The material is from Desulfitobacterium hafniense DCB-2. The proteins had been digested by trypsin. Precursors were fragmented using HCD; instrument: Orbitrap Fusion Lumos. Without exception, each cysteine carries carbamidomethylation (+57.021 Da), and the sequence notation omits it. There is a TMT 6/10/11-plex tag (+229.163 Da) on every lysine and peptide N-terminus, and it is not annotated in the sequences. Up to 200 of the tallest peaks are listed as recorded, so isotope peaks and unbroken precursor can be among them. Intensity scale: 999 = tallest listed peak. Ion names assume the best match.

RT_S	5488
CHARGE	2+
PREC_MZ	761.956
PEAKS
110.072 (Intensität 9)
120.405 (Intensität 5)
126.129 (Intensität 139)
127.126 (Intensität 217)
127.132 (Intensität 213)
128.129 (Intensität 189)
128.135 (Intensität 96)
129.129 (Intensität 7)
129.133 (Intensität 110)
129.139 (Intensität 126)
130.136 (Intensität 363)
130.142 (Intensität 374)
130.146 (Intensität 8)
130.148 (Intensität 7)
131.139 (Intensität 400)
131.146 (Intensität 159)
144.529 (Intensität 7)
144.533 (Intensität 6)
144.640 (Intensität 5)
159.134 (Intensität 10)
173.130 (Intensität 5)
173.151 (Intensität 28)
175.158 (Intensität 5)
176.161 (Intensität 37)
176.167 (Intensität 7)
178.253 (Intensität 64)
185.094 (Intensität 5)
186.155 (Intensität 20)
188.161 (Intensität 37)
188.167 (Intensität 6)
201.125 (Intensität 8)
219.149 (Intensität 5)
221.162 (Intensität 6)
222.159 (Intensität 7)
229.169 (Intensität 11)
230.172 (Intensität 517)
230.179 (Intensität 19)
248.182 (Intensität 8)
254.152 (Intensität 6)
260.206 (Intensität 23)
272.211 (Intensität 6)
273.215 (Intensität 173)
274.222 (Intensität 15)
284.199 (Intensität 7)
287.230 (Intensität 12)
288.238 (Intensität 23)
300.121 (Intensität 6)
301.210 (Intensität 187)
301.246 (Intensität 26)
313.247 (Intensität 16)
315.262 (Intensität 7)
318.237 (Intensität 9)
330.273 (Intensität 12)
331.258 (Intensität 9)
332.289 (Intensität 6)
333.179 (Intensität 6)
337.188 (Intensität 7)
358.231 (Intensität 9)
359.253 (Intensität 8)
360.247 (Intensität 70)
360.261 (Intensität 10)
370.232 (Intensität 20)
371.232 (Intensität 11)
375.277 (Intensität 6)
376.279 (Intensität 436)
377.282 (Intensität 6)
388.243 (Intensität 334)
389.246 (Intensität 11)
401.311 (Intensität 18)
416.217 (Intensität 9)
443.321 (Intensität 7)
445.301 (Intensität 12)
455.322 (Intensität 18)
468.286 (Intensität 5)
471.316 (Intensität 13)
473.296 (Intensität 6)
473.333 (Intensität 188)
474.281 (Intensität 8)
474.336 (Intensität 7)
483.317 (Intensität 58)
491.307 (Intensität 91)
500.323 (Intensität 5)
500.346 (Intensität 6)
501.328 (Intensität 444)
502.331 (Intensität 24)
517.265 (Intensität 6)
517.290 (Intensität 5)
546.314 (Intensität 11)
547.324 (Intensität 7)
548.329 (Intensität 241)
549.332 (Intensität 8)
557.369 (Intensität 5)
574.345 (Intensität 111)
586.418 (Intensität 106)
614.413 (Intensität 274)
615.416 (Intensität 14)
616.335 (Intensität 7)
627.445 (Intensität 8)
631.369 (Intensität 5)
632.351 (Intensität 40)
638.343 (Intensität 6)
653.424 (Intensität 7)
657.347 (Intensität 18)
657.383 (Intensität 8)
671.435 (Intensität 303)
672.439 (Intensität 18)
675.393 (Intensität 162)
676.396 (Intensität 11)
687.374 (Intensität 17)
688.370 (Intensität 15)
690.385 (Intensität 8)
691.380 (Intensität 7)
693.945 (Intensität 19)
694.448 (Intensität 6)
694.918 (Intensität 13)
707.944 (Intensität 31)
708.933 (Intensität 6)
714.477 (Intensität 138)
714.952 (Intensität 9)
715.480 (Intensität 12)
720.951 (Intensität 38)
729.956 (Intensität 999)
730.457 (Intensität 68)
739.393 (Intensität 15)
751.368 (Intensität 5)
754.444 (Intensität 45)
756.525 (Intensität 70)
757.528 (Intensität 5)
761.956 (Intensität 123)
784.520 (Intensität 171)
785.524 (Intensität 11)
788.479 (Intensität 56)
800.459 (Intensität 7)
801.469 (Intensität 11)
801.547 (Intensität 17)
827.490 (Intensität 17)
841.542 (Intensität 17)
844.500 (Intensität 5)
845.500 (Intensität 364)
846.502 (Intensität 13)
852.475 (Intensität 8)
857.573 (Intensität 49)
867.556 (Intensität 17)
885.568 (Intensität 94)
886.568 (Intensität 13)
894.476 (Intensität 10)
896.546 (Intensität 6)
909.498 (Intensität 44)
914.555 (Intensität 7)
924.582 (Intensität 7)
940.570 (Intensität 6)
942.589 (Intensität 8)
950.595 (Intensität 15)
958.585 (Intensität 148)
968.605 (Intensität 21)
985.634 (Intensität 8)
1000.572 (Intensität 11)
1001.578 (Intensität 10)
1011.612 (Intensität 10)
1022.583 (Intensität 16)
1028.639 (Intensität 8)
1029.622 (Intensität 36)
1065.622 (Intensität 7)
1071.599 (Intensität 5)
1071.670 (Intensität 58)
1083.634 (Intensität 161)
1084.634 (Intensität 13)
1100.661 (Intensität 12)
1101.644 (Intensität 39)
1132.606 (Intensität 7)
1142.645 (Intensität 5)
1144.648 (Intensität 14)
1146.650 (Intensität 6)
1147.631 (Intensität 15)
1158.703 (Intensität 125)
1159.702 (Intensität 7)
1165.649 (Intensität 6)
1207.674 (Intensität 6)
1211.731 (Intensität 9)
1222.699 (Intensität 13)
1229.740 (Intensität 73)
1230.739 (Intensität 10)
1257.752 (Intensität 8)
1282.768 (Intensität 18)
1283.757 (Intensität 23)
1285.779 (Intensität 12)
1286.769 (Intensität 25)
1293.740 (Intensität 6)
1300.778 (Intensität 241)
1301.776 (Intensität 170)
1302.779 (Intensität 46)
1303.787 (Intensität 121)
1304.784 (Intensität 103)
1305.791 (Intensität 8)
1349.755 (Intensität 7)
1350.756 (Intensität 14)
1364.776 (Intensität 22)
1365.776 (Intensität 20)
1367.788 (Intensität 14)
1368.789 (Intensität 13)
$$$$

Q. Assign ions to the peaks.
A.
y(1) +K 376.279
y(2) +D 491.307
y(3) +M[+15.9949] 638.343
y(4) +T 739.393
y(5) +L 852.475
y(6) +G 909.498
y(7) +I 1022.583
y(9) +SL 1222.699
b(1) +A 301.210
b(2) +S 388.243
b(3) +L 501.328
b(4) +I 614.413
b(5) +G 671.435
b(6) +L 784.520
b(7) +T 885.568
b(9) +M[+15.9949]D 1147.631
y(1)-17 359.253
y(2)-18 473.296
y(2)-17 474.281
y(3)-64 574.345
y(4)-64 675.393
y(5)-64 788.479
y(6)-64 845.500
y(7)-64 958.585
y(8)-64 1071.670
y(9)-64 1158.703
b(2)-18 370.232
b(3)-18 483.317
b(5)-18 653.424
b(7)-18 867.556
b(8)-64 968.605
b(9)-64 1083.634
a(1) 273.215
a(2) 360.247
a(3) 473.333
a(4) 586.418
a(6) 756.525
a(7) 857.573
p-64(2+) 729.956
p(2+) 761.956
int(LIG) 284.199
int(SLIG) 371.232
cleaved tag 230.172
reporter 126.129
reporter 127.126
reporter 127.132
reporter 128.129
reporter 128.135
reporter 129.129
reporter 129.133
reporter 129.139
reporter 130.136
reporter 130.142
reporter 130.146
reporter 130.148
reporter 131.139
reporter 131.146
y(1)+i 377.282
b(2)+i 389.246
a(3)+i 474.336
b(3)+i 502.331
b(4)+i 615.416
b(5)+i 672.439
y(4)-64+i 676.396
p-64(2+)+i 730.457
a(6)+i 757.528
b(6)+i 785.524
y(6)-64+i 846.502
b(7)+i 886.568
b(9)-64+i 1084.634
y(9)-64+i 1159.702

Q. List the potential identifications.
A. ASLIGLTM[+15.9949]DK (99%)

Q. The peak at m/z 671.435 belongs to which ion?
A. m/z 671.435: b(5), the first 5 residues (ASLIG), charge 1+.

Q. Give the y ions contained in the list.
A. y1, y2, y3, y4, y5, y6, y7 and y9.

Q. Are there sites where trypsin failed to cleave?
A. Count: 0.